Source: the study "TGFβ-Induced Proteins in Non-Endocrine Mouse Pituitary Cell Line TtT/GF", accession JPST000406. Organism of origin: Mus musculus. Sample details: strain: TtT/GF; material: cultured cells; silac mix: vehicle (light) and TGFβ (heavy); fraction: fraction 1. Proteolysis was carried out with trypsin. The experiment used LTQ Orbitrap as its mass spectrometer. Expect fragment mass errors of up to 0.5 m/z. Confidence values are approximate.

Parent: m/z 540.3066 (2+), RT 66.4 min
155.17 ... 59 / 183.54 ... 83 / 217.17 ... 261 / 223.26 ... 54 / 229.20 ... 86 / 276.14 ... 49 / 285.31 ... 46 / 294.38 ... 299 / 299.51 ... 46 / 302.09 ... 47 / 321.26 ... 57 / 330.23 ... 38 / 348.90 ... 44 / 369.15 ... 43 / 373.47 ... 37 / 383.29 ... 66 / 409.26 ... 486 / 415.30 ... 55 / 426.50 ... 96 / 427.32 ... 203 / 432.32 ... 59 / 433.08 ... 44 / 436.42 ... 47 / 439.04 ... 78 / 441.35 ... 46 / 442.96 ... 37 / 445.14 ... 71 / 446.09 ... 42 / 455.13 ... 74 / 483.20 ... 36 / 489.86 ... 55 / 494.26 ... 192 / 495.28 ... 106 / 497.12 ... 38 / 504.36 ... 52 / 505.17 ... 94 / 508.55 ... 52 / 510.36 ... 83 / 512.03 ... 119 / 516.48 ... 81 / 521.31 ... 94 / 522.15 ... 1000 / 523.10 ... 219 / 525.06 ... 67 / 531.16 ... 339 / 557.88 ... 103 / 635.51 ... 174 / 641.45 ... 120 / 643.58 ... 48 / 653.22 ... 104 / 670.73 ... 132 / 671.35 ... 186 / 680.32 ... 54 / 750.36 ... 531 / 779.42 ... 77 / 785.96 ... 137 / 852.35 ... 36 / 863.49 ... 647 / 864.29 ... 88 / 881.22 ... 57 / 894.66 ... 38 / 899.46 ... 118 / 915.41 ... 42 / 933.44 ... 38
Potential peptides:
1) SEIDLLDIR[Label:13C(6)]	65%
2) SELDLLDIR[Label:13C(6)]	35%
Measured neutral mass: 1078.599 Da
Peak identities, assuming the first:
ion	m/z
b2	217.17
y2-H2O	276.14
y2	294.38
a3	302.09
b3	330.23
y3	409.26
b4-H2O	427.32
y7++	432.32
b4	445.14
y4-H2O	504.36
y4	522.15
y4 isotope	523.10
precursor-H2O++	531.16
y5	635.51
b6-H2O	653.22
b6	671.35
y6	750.36
y7	863.49
b8	899.46